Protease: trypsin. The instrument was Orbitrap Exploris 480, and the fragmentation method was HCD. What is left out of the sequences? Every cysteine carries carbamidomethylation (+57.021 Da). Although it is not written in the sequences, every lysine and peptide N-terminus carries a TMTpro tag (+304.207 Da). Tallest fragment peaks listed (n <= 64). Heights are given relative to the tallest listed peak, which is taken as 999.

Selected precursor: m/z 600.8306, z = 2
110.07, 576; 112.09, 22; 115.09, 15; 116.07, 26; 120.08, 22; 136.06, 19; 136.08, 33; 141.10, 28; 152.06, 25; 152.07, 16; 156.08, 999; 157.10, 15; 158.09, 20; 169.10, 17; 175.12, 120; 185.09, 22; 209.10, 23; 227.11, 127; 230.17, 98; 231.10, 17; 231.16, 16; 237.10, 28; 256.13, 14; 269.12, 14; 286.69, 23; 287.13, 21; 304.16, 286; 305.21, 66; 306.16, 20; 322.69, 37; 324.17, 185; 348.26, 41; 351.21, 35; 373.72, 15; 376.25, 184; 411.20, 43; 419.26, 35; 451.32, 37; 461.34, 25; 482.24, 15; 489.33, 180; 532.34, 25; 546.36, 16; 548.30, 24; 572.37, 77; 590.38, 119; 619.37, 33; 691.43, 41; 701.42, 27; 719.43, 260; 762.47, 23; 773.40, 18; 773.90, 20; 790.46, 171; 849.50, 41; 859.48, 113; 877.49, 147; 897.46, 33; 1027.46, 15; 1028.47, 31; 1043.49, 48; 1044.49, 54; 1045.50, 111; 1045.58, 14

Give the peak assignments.
110.07 [H immonium]; 141.10 [int. PA-CO]; 156.08 [y(1)]; 157.10 [int. SP-CO]; 169.10 [int. PA]; 185.09 [int. SP]; 209.10 [y(2)-H2O]; 227.11 [y(2)]; 231.10 [int. TE]; 256.13 [int. ASP]; 305.21 [whole tag]; 306.16 [y(3)-H2O]; 324.17 [y(3)]; 348.26 [a(1)]; 376.25 [b(1)]; 411.20 [y(4)]; 461.34 [a(2)]; 482.24 [y(5)]; 489.33 [b(2)]; 572.37 [b(3)-H2O]; 590.38 [b(3)]; 691.43 [a(4)]; 701.42 [b(4)-H2O]; 719.43 [b(4)]; 762.47 [a(5)]; 790.46 [b(5)]; 849.50 [a(6)]; 859.48 [b(6)-H2O]; 877.49 [b(6)]; 1045.58 [b(8)]

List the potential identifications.
AITEASPAH
Chance of being right: 0.99

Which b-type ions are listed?
b1, b2, b3, b4, b5, b6 and b8.

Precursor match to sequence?
From the calculated m/z, 600.8308, an error of -0.4 ppm follows.

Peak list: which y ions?
y1, y2, y3, y4 and y5.

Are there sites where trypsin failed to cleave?
Count: 0.